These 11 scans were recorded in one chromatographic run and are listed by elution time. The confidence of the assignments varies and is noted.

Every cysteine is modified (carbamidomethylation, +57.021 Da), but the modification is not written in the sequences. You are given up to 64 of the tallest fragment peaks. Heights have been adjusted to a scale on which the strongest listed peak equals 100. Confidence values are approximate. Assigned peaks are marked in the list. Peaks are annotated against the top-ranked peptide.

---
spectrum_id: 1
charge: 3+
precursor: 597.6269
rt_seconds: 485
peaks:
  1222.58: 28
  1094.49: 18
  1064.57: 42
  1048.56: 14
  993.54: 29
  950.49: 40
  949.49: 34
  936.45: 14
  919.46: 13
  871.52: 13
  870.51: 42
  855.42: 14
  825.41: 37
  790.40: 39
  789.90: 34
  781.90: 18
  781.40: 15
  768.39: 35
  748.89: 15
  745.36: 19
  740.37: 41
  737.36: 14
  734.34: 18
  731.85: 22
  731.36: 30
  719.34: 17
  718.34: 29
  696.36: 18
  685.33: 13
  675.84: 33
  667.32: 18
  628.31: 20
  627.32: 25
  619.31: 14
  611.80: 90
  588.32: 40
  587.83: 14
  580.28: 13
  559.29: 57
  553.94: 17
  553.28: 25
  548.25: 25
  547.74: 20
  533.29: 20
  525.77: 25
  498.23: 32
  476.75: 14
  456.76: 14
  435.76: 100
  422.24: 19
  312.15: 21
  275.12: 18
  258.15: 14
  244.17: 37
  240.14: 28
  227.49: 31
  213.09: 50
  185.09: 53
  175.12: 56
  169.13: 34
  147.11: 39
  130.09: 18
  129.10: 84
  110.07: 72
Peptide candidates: no peptide assigned
Neutral mass: 1789.859 Da

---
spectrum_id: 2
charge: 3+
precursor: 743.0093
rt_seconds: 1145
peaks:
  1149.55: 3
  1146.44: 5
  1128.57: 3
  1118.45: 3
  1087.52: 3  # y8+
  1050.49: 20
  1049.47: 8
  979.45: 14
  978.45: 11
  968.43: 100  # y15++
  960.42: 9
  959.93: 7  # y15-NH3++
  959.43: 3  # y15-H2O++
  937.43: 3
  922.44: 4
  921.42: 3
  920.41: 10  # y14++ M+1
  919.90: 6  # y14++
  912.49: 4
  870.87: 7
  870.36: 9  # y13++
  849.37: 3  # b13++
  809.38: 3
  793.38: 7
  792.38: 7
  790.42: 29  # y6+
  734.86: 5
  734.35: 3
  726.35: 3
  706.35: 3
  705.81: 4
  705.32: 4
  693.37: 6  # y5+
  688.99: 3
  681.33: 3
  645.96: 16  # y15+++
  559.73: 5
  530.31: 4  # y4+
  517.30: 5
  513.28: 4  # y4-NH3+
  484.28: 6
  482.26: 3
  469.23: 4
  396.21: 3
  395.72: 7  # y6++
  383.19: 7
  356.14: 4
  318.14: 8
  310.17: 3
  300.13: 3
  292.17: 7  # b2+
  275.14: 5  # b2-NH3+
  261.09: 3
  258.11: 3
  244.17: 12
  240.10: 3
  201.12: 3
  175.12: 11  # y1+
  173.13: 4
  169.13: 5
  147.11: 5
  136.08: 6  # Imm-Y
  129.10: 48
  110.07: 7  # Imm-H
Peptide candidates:
  YKPVCNQVECHPYLNQR and a sodium ion in place of a proton (+21.982 Da), position not fixed by the fragments: 90%
Neutral mass: 2226.006 Da

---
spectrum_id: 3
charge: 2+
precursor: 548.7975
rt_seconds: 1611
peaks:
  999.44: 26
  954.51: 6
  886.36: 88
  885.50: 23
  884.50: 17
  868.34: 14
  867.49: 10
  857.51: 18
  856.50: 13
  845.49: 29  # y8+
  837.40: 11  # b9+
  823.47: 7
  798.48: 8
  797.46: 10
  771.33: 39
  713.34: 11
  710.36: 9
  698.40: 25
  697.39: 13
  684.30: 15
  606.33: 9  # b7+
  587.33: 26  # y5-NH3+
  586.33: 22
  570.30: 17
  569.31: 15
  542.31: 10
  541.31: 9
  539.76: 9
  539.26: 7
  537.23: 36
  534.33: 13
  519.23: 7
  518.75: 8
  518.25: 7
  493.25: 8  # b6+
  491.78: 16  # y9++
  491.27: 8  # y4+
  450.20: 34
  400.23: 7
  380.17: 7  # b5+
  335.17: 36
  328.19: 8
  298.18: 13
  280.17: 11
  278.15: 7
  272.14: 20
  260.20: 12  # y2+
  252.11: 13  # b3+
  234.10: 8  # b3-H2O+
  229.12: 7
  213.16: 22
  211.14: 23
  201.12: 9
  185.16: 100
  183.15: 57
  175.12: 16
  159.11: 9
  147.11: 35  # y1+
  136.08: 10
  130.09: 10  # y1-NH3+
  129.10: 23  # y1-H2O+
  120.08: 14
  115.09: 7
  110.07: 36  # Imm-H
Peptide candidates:
  GGHGALICALK: 99%
Modified residues: only the fixed ones; Bond coverage: 7 of 10; Taxon: Bos taurus; Neutral mass: 1095.580 Da; Cleavage: one end was not made by the enzyme

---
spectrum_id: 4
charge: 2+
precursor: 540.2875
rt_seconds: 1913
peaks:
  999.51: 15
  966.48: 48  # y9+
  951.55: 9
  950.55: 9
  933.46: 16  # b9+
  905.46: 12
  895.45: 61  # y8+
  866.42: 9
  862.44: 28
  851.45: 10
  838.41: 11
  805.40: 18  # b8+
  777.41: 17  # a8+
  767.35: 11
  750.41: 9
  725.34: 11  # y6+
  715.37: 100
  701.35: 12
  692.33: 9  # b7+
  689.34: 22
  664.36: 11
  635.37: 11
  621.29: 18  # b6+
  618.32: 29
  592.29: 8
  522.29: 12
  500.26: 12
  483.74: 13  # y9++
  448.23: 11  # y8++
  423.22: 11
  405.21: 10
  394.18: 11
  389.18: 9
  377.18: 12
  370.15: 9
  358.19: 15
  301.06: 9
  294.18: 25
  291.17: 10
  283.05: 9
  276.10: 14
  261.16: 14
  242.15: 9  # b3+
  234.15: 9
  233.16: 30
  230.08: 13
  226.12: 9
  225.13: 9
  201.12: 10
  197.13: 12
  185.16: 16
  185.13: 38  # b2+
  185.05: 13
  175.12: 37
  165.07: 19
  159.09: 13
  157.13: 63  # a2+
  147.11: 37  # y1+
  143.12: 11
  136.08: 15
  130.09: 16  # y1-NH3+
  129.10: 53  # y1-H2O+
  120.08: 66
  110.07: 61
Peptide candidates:
  LAGLEDALQK and a sodium ion in place of a proton (+21.982 Da), position not fixed by the fragments: 90%
Neutral mass: 1078.560 Da

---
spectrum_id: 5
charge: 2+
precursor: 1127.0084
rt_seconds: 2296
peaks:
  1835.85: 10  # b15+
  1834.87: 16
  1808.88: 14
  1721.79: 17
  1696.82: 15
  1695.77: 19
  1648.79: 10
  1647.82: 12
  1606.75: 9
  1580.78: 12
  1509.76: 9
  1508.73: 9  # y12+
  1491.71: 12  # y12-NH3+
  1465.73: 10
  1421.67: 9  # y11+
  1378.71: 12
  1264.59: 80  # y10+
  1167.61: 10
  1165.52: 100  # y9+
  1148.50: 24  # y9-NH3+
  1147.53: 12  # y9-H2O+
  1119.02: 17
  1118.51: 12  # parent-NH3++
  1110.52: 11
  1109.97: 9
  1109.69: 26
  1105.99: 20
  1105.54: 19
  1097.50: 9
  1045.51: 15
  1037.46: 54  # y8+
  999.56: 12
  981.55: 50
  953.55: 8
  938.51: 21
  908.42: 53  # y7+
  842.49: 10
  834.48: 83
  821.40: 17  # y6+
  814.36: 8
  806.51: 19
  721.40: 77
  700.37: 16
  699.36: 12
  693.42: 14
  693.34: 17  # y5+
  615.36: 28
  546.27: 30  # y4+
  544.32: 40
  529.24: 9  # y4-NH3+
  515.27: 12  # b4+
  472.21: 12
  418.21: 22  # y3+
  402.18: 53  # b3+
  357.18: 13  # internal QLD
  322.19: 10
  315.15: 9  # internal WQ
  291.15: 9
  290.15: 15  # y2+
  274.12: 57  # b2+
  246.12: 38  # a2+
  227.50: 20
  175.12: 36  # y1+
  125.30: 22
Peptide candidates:
  SWQLDDSR[+0.9840]VQESQFQQDR: 90%
Modified residues: citrullination on R8; Bond coverage: 15 of 17; Taxon: Bos taurus; Neutral mass: 2252.002 Da

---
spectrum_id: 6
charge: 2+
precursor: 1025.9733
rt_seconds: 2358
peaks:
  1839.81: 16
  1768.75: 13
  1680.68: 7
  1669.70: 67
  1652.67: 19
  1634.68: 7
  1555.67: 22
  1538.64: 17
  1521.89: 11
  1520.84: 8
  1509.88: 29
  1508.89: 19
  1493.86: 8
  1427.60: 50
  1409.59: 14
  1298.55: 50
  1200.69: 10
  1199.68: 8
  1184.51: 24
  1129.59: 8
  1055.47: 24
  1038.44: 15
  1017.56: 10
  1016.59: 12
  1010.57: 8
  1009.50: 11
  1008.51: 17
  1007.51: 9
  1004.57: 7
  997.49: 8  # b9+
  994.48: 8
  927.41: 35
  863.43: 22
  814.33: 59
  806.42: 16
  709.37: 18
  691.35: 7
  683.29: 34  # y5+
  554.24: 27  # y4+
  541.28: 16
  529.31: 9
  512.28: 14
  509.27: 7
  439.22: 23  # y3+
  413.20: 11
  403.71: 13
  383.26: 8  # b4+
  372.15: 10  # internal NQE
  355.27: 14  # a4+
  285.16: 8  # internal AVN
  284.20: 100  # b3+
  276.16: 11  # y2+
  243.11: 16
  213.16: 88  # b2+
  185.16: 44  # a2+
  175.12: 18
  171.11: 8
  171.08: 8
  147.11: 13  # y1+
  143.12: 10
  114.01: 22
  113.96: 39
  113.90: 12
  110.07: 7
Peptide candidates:
  VLAVNQENEQ[-17.0265]LM[+15.9949]EDYEK: 50%
  VLAVNQEN[-17.0265]EQLM[+15.9949]EDYEK: 10%
  VLAVN[-17.0265]QENEQLM[+15.9949]EDYEK: 5%
  VLAVNQ[-17.0265]ENEQLM[+15.9949]EDYEK: 5%
These differ only in where the modification sits.
Neutral mass: 2049.932 Da

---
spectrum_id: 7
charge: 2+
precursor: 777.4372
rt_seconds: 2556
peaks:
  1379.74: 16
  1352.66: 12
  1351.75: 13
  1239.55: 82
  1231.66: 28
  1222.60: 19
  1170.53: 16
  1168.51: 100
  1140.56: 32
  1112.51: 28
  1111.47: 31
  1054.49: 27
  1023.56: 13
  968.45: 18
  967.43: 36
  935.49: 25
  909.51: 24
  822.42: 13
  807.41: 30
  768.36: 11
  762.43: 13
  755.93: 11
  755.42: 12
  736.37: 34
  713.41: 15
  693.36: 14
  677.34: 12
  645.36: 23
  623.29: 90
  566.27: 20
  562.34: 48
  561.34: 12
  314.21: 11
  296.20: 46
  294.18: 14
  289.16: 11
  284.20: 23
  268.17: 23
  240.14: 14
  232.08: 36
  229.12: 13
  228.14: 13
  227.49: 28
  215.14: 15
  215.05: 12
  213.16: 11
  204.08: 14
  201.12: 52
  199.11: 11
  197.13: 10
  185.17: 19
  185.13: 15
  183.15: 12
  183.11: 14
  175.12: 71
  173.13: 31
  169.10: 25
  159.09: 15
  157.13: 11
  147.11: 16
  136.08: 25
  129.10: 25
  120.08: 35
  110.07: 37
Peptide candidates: unassigned
Neutral mass: 1552.860 Da

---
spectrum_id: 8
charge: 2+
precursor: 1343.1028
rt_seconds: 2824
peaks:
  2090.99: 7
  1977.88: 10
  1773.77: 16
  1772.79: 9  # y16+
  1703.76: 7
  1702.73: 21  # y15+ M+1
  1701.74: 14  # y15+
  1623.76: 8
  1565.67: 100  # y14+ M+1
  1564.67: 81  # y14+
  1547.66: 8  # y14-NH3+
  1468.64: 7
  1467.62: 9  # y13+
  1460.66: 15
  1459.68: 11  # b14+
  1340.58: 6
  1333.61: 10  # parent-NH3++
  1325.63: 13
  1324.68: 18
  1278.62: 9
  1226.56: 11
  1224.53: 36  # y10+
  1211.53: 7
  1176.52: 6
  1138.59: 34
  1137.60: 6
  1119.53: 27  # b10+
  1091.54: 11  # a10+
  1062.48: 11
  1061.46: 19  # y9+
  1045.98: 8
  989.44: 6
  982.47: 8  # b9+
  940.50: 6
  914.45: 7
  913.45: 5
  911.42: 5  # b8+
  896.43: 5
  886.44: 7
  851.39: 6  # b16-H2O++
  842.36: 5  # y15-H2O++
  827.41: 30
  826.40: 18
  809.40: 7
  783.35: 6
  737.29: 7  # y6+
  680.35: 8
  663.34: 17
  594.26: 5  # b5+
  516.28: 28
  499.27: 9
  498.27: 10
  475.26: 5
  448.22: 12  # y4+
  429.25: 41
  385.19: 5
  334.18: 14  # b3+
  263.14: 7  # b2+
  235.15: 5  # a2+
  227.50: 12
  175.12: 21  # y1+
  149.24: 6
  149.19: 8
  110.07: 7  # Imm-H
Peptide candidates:
  YVAMELGFAHPGADYPNICEGTDR selected as M+2: 99%
Modified residues: only the fixed ones; Bond coverage: 12 of 23; Taxon: Bos taurus; Neutral mass: 2684.191 Da (M+2 peak)

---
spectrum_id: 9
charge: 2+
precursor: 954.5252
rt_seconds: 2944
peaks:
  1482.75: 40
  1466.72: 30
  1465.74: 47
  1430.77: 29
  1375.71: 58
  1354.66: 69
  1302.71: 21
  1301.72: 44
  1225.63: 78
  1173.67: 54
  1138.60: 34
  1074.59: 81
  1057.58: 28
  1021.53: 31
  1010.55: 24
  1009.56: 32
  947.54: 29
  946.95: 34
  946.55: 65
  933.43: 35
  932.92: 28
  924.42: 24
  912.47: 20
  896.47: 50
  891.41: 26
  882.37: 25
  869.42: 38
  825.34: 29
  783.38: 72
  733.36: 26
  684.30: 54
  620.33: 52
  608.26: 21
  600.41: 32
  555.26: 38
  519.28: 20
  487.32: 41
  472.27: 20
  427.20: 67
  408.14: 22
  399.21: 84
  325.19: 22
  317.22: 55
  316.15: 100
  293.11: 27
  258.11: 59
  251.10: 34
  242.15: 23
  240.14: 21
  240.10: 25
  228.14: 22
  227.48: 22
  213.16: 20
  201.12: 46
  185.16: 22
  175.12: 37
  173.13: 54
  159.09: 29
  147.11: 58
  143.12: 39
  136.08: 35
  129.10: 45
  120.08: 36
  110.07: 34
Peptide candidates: not identified
Neutral mass: 1907.036 Da

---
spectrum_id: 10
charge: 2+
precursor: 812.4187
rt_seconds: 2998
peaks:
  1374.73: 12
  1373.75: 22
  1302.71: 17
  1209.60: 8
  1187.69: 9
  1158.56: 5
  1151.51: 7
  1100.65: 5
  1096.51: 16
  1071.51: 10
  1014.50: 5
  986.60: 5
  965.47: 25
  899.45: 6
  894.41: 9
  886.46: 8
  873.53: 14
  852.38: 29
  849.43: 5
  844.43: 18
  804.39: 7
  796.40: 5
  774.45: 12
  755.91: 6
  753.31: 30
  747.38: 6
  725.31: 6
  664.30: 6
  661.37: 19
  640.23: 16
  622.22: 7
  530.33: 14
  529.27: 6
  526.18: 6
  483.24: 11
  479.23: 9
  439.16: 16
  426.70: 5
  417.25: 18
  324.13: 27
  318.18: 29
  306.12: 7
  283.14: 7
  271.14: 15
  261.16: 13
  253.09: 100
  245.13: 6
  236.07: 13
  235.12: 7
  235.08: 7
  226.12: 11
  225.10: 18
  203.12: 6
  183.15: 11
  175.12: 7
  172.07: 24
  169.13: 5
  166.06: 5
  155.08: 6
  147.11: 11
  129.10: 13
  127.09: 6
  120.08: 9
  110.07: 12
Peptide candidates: no peptide assigned
Neutral mass: 1622.823 Da

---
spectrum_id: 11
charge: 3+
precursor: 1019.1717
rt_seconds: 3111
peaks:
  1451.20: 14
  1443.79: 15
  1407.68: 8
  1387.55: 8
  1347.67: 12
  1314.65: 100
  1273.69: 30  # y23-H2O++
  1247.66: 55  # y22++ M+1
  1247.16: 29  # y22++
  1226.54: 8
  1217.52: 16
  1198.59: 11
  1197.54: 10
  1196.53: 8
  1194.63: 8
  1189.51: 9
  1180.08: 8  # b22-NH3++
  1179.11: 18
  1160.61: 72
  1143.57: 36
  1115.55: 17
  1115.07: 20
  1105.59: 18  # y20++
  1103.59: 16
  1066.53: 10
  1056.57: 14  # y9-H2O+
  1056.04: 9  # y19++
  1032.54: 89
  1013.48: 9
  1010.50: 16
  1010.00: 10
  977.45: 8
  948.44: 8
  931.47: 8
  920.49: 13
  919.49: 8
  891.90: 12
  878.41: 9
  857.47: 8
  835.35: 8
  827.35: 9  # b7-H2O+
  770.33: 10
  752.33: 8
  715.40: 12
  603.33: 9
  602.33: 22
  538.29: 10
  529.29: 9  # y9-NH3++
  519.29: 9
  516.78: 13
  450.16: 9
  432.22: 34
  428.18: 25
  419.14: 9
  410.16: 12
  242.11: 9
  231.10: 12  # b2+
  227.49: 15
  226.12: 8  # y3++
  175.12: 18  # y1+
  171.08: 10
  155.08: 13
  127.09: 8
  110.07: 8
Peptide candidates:
  TEMEAPWVVEGSRPPAGWPLKGEVEFR selected as M+1: 60%
Neutral mass: 3054.493 Da (M+1 peak)

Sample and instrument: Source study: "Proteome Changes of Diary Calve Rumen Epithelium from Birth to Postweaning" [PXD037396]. Organism of origin: Bos taurus. The sample: strain: Holstein; material: rumen epithelium. Enzymatic digestion was performed using trypsin. MS2 spectra: HCD, acquired on Q Exactive HF.